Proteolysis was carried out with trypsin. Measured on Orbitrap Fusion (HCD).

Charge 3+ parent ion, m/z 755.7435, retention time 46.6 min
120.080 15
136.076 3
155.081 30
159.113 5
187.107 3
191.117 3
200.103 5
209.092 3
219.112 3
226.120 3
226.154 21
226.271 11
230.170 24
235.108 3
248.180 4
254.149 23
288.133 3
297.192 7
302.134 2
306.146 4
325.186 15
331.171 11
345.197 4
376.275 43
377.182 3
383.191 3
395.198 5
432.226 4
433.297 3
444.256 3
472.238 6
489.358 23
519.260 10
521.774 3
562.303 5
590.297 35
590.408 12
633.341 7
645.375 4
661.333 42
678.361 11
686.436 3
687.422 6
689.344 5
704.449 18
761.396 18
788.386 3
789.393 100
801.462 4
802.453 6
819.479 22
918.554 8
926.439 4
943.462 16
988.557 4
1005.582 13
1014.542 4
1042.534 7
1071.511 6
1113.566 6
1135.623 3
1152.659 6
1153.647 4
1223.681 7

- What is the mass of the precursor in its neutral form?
  In daltons, 2264.209, from (m/z − 1.00728) × 3.

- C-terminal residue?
  K = lysine.

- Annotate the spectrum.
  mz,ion
376.275,y(1)+
489.358,y(2)+
590.408,y(3)+
704.449,y(4)+
819.479,y(5)+
918.554,y(6)+
1005.582,y(7)+
1152.659,y(8)+
1223.681,y(9)+
345.197,b(1)+
432.226,b(2)+
519.260,b(3)+
590.297,b(4)+
661.333,b(5)+
789.393,b(6)+
943.462,b(8)+
1042.534,b(9)+
1113.566,b(10)+
686.436,y(4)-H2O+
687.422,y(4)-NH3+
801.462,y(5)-H2O+
802.453,y(5)-NH3+
988.557,y(7)-NH3+
1135.623,y(8)-NH3+
926.439,b(8)-NH3+
562.303,a(4)+
633.341,a(5)+
761.396,a(6)+
1014.542,a(9)+
155.081,int(PG)
159.113,int(SV-CO)
187.107,int(SV)
191.117,int(AF-CO)
200.103,int(AQ)
219.112,int(AF)
226.120,int(QP)
235.108,int(FS)
254.149,int(PGV)
288.133,int(AFS-H2O)
302.134,int(SVD)
306.146,int(AFS)
325.186,int(PGVA)
120.080,imm F
230.170,tag ion

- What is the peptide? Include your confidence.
  (tmt)-DSSAAQPGVAFSVDNTIK(tmt) (prob. 0.99)

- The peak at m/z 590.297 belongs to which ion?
  Ion b(4)+ is the peak at m/z 590.297: the first 4 residues (DSSA), charge 1+.

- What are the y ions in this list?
  y1, y2, y3, y4, y5, y6, y7, y8 and y9.

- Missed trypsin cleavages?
  It has none.